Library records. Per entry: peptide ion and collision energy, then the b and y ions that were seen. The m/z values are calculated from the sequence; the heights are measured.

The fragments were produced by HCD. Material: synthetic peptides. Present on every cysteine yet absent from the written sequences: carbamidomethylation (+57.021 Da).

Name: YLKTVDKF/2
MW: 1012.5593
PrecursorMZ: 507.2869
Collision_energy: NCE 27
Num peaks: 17
166.086 30 y1
277.155 37 b2
294.181 23 y2
360.700 7 b6^2+
369.213 38 y6^2+
405.250 4 b3
409.208 12 y3
424.747 21 b7^2+
425.755 15 y7^2+
506.297 8 b4
508.277 12 y4
605.366 10 b5
609.324 52 y5
720.393 36 b6
737.419 100 y6
848.488 15 b7
850.503 19 y7

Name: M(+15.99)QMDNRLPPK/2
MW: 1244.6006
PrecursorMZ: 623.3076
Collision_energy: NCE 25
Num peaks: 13
147.113 22 y1
244.166 23 y2
276.101 17 b2
341.218 78 y3
453.202 17 b7^2+
501.728 41 b8^2+
522.169 12 b4
724.446 25 y6
792.313 12 b6
839.473 14 y7
905.397 100 b7
970.514 13 y8
1002.450 12 b8

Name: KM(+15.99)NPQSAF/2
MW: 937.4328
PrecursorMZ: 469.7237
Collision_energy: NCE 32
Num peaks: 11
166.086 100 y1
237.123 21 y2
244.120 2 b4^2+
276.138 5 b2
308.150 10 b5^2+
351.666 6 b6^2+
390.181 27 b3
549.267 5 y5
615.292 20 b5
702.324 16 b6
773.361 17 b7

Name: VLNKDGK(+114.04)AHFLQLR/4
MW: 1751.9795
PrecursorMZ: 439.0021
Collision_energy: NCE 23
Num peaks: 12
213.160 6 b2
395.228 1 y9^3+
416.262 2 y3
476.269 5 y11^3+
514.283 100 y12^3+
529.346 2 y4
539.294 1 b9^2+
551.978 83 y13^3+
592.338 3 y9^2+
649.852 9 y10^2+
676.414 2 y5
713.899 3 y11^2+

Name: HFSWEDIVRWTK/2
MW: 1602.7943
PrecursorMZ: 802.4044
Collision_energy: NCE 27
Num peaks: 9
285.135 100 b2
372.167 15 b3
729.352 15 b11^2+
733.875 31 y11^2+
917.520 15 y7
1046.563 15 y8
1232.642 23 y9
1319.674 77 y10
1466.743 15 y11

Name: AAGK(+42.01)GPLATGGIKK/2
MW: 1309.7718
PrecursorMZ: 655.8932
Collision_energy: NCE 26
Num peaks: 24
143.081 7 b2
147.113 9 y1
200.103 2 b3
275.208 7 y2
370.208 29 b4
427.230 14 b5
442.782 3 y9^2+
471.293 6 y10^2+
502.335 7 y5
556.345 16 y11^2+
584.856 78 y12^2+
603.382 16 y6
620.375 22 y13^2+
637.367 4 b7
674.420 13 y7
708.404 5 b8
787.504 3 y8
809.452 3 b9
884.556 45 y9
941.578 100 y10
1036.579 5 b12
1111.683 1 y11
1164.674 1 b13
1168.705 8 y12

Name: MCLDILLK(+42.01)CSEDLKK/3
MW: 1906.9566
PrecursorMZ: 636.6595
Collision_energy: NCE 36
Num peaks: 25
147.113 19 y1
275.208 26 y2
292.078 57 b2
388.292 29 y3
405.162 13 b3
440.216 4 y7^2+
503.319 18 y4
520.189 39 b4
525.268 18 y8^2+
581.810 17 y9^2+
632.361 11 y5
633.273 25 b5
638.352 17 y10^2+
694.895 4 y11^2+
719.393 41 y6
746.358 23 b6
752.408 12 y12^2+
808.950 5 y13^2+
859.442 5 b7
879.424 100 y7
1049.530 94 y8
1162.614 75 y9
1275.698 36 y10
1388.782 3 y11
1503.809 9 y12